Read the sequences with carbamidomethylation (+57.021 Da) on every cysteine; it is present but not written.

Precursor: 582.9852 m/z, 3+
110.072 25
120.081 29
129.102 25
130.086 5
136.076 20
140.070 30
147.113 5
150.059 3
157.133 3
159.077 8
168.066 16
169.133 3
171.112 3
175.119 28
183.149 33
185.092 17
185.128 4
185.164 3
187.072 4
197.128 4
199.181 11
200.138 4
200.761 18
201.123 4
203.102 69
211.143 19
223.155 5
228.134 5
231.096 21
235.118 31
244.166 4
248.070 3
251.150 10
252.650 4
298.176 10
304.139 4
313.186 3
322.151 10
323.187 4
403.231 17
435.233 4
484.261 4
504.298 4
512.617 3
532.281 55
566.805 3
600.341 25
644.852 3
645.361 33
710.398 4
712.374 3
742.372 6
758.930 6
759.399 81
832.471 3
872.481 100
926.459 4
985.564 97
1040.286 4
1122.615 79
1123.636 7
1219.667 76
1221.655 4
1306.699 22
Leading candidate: TEPLSPHLLNLEVER
Conf.: very strong, 99%
Share of listed intensity explained: 76%
Bond coverage: 12 of 14
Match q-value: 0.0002
Order not shown by the fragments: T1-E2, V13-E14
Peak annotations: {"y1": 175.119, "y3": 403.231, "y4": 532.281, "y5": 645.361, "y5^2": 323.187, "y6": 759.399, "y7": 872.481, "y8": 985.564, "y9": 1122.615, "y10": 1219.667, "y11": 1306.699, "y12^2": 710.398, "y13^2": 758.930, "b2": 231.096, "y6-NH3": 742.372, "y11-H2O^2": 644.852, "a2": 203.102, "int. PL-CO": 183.149, "int. SP": 185.092, "int. LN-CO": 200.138, "int. LS": 201.123, "int. PL": 211.143, "int. HL-CO": 223.155, "int. LN": 228.134, "int. PH": 235.118, "int. HL": 251.150, "int. PLS": 298.176, "int. SPH-H2O": 304.139, "int. SPH": 322.151, "int. LSPH": 435.233, "H immonium": 110.072}

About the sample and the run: This sample is of Apis mellifera origin. The digestion used trypsin. Note that the instrument was Q Exactive.